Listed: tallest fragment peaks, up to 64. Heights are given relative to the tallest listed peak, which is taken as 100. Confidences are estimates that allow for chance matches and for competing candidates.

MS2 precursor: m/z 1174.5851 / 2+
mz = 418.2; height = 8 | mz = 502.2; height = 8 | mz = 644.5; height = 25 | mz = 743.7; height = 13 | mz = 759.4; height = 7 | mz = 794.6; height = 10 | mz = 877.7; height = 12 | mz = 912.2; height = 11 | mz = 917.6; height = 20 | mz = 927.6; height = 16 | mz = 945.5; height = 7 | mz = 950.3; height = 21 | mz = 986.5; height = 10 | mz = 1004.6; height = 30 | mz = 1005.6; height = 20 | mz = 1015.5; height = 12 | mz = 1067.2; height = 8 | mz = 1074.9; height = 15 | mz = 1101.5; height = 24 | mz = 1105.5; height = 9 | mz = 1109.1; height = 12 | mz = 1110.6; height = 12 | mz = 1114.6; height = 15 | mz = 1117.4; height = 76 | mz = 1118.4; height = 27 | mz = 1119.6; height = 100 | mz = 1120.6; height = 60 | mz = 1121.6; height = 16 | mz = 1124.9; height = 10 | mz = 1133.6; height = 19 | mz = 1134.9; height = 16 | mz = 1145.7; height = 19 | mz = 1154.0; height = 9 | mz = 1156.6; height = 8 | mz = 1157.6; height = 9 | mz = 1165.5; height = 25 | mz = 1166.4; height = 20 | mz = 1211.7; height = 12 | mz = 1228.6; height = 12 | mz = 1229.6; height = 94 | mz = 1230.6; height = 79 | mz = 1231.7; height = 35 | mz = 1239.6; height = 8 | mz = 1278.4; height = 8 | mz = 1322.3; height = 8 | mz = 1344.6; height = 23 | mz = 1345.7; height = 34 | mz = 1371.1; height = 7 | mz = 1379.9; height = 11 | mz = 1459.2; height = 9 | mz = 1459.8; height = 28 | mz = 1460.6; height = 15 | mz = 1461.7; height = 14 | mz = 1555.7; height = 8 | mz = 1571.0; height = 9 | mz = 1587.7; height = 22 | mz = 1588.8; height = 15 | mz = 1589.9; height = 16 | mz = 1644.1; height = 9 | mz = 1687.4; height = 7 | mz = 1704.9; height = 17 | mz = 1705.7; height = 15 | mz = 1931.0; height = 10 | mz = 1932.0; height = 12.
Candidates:
- N[Deamidated]GFIQSLKDDPSQSAN[Deamidated]LLAEAK (0.80)
- NGFIQ[Deamidated]SLKDDPSQSAN[Deamidated]LLAEAK (0.20)
From protein: Immunoglobulin G-binding protein A (spa, P38507); Species: Staphylococcus aureus
Peaks accounted for (best match):
mz,ion
418.2,y4
644.5,y6
759.4,y7
917.6,y9
1229.6,y12
1344.6,y13
1459.8,y14
1587.7,y15
794.6,y15(2+)
1117.4,y21(2+)
1004.6,b9
1119.6,b10
1704.9,b16
1931.0,b18
1114.6,y11-H2O
1211.7,y12-H2O
986.5,b9-H2O
1101.5,b10-H2O
1165.5,precursor-H2O(2+)
1005.6,b9+i
1120.6,b10+i
1230.6,y12+i
1460.6,y14+i
1588.8,y15+i
1705.7,b16+i
1932.0,b18+i

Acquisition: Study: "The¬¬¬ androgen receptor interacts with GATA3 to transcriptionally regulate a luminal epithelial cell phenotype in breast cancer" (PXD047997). The sample was taken from Homo sapiens. Experimental condition: material: breast cancer cell line chromatin; extract: chromatin immunoprecipitation (RIME). Proteolytic enzyme: trypsin. Acquisition details: instrument LTQ Orbitrap Velos, fragmentation CID. Fragments were measured at unit resolution, so match them within 0.5 m/z.